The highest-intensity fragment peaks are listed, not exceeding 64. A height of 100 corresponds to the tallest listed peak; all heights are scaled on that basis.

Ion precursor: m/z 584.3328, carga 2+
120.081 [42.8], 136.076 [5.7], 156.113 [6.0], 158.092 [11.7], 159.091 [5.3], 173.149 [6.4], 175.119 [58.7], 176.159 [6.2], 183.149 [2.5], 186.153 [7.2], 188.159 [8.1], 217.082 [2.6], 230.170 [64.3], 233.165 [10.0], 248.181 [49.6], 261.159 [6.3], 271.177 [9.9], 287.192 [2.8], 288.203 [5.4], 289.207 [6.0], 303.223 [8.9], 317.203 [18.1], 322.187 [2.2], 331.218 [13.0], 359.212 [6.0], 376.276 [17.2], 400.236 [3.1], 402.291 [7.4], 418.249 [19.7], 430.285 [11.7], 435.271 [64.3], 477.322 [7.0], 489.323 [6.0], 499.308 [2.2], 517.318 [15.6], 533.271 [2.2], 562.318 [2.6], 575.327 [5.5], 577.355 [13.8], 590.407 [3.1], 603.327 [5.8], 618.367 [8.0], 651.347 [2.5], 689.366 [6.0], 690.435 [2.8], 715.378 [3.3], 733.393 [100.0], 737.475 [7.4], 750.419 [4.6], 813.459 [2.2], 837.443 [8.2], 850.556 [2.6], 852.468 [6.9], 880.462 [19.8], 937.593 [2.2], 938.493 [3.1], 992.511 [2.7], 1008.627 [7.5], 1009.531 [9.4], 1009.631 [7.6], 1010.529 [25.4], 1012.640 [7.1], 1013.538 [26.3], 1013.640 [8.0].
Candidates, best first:
#1 (tmt)-TSVTDFLR, probability 99%
Modified residues: a TMT 6/10/11-plex tag on the N-terminus | Elemental formula: C49[13C]4H87N12[15N]O16 | Theoretical neutral mass: 1166.6498 Da | Error: +1.0 ppm | Explained intensity: 61% | Backbone bonds with an ion: 7 of 7 | From protein: pre-rRNA 2'-O-ribose RNA methyltransferase FTSJ3 (FTSJ3, Q8IY81) | Taxon: Homo sapiens | Neutral mass: 1166.651 Da | Order taken from the database: none
Peak identities: imm(F) = 120.08, y1-NH3 = 158.09, y1 = 175.12, internal-TD = 217.08, cleaved tag = 230.17, internal-FL-CO = 233.17, internal-FL = 261.16, y2-NH3 = 271.18, y2 = 288.20, a1 = 303.22, b1 = 331.22, b2-H2O = 400.24, b2 = 418.25, y3 = 435.27, a3 = 489.32, b3-H2O = 499.31, b3 = 517.32, y4-NH3 = 533.27, p-H2O^2 = 575.33, b4 = 618.37, y5 = 651.35, b5-H2O = 715.38, b5 = 733.39, y6 = 750.42, y7 = 837.44, a6 = 852.47, b6 = 880.46

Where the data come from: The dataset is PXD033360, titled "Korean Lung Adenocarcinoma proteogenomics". Taxon: Homo sapiens. The sample: material: lung tissue; clinical group: never-smoker lung adenocarcinoma without EGFR or ALK alteration; extract: tryptic peptides, high-pH reversed-phase fraction, global proteome; fraction: 6. The digest was prepared with trypsin. MS/MS on Q Exactive, fragmentation by HCD.